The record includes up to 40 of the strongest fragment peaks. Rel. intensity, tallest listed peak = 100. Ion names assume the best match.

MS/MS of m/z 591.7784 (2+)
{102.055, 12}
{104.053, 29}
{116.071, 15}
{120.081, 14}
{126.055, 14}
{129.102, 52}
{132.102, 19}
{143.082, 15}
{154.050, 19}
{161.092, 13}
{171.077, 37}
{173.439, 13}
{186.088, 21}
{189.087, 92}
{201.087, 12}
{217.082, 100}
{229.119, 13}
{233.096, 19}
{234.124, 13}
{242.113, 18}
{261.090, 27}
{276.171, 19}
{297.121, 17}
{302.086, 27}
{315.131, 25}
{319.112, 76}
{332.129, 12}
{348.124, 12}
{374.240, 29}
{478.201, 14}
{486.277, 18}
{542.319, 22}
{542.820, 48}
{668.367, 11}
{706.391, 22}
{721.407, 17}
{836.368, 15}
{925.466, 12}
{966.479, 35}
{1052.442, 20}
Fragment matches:
* 132.102 = y1 +L
* 374.240 = y3 +KN
* 706.391 = y6 +ANF
* 966.479 = y8 +ME
* 217.082 = b2 +SE
* 348.124 = b3 +M
* 229.119 = y2-NH3
* 189.087 = a2
* 297.121 = int EAN-H2O
* 315.131 = int EAN
* 332.129 = int MEA
* 102.055 = immonium E
* 104.053 = immonium M
* 120.081 = immonium F
Peptide: SEMEANFKNL
Reliability: near certain
Elemental formula: C50H79N13O18S | Calculated monoisotopic mass: 1181.5387 Da | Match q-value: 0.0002 | Species: Homo sapiens | Observed mass: 1181.542 Da

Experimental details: The sample material stems from Homo sapiens. Digestion enzyme: none used. Spectra from Orbitrap Fusion.